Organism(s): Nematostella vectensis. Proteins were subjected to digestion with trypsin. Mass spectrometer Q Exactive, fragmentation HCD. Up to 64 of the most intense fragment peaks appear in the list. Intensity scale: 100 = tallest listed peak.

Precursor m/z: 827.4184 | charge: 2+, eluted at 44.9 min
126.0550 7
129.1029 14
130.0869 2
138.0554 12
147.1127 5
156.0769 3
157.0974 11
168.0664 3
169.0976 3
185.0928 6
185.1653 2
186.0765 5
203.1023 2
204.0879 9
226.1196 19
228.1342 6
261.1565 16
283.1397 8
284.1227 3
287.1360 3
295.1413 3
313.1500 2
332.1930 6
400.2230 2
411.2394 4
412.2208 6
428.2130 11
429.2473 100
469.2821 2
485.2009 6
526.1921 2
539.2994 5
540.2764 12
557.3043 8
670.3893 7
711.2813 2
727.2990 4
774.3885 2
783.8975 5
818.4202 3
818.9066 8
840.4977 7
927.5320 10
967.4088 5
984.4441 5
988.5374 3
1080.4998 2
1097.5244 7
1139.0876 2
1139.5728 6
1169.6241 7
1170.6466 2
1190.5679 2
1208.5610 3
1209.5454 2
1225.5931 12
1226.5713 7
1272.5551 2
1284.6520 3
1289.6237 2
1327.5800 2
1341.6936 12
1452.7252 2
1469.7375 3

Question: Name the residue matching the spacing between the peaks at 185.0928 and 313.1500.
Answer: The distance between the peaks is 128.0572, which fits the residue mass of glutamine (Q), 128.0586.

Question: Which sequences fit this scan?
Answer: SPQGDNQSGLLQPANK
Confidence in the match: 0.99
Could also be: none in contention

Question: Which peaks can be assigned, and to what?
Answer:
129.1029	y1-H2O
130.0869	y1-NH3
147.1127	y1
157.0974	a2
169.0976	int PA
185.0928	b2
226.1196	int PQ
261.1565	y2
283.1397	int PQG
295.1413	b3-H2O
313.1500	b3
332.1930	y3
412.2208	y4-NH3
429.2473	y4
485.2009	b5
540.2764	y5-NH3
557.3043	y5
670.3893	y6
727.2990	b7
783.8975	y15²⁺
818.4202	p-H2O²⁺
818.9066	p-NH3²⁺
840.4977	y8
927.5320	y9
967.4088	b10-NH3
984.4441	b10
1080.4998	b11-NH3
1097.5244	b11
1169.6241	y11
1208.5610	b12-NH3
1225.5931	b12
1284.6520	y12
1341.6936	y13
1452.7252	y14-NH3
1469.7375	y14

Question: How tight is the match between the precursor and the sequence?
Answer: Compared with the calculated m/z (827.4132), the error amounts to +6.3 ppm.

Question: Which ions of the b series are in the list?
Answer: b2, b3, b5, b7, b10, b11 and b12.

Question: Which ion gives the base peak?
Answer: m/z 429.2473 corresponds to y4, i.e. the last 4 residues (PANK), charge 1+.